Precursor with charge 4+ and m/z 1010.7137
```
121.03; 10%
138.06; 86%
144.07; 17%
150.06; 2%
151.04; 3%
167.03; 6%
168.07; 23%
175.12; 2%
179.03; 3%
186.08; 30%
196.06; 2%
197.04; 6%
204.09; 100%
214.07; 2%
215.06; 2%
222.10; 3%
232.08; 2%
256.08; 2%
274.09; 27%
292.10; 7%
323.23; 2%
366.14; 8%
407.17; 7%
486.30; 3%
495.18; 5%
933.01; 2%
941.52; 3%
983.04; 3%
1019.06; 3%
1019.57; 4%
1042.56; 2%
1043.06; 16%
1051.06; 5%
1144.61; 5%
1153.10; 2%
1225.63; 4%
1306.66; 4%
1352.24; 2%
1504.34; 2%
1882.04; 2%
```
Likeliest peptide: none found
Measured neutral mass: 4038.826 Da

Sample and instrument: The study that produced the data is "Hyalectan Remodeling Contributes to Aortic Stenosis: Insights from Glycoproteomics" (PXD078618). The sample was taken from Homo sapiens. Conditions of this sample: material: aortic valve leaflet; extract: guanidine HCl extract, glycopeptide enriched (HILIC-Z); multiplexed groups: control valve, noncalcified and calcified regions of diseased valve, pooled reference. Proteolysis was carried out with trypsin. Instrument = Orbitrap Ascend; fragmentation = HCD.